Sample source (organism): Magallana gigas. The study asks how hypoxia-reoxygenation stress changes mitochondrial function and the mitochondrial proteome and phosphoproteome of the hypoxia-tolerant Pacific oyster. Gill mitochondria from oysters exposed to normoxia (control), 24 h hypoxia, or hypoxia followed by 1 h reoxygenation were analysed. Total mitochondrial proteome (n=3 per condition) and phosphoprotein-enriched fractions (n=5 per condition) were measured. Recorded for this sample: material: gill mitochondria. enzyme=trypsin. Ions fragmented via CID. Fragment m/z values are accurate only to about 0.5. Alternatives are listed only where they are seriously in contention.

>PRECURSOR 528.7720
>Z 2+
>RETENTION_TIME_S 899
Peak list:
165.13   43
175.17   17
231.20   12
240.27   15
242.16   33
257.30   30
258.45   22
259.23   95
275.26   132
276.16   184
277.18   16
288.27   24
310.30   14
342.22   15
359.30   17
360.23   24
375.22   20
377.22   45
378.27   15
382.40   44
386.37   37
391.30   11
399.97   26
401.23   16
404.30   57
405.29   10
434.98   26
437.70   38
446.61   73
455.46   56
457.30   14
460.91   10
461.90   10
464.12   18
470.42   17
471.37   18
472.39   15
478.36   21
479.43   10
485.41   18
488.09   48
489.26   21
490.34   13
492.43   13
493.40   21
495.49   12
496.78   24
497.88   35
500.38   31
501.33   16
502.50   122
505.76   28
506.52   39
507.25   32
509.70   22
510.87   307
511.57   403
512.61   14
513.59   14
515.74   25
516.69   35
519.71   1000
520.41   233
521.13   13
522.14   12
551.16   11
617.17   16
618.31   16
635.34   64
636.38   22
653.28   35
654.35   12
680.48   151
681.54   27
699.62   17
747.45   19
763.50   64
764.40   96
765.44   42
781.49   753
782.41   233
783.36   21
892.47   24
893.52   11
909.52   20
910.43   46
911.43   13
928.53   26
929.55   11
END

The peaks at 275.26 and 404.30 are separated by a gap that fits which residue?
Here the gap is 129.04, a match for glutamate (E) with its residue mass of 129.04.

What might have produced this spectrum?
FQTFEEKK
P(correct): 0.98
Close rivals: none found

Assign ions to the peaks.
257.30: y2-H2O
259.23: b2-NH3
275.26: y2
276.16: b2
360.23: b3-NH3
377.22: b3
378.27: b3 13C
386.37: y3-H2O
404.30: y3
405.29: y3 13C
507.25: b4-NH3
519.71: precursor-H2O^2
635.34: b5-H2O
653.28: b5
654.35: b5 13C
680.48: y5
681.54: y5 13C
763.50: y6-H2O
764.40: b6-H2O or y6-NH3
781.49: y6
782.41: b6
783.36: b6 13C
909.52: y7
910.43: b7
911.43: b7 13C

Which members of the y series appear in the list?
y2, y3, y5, y6 and y7.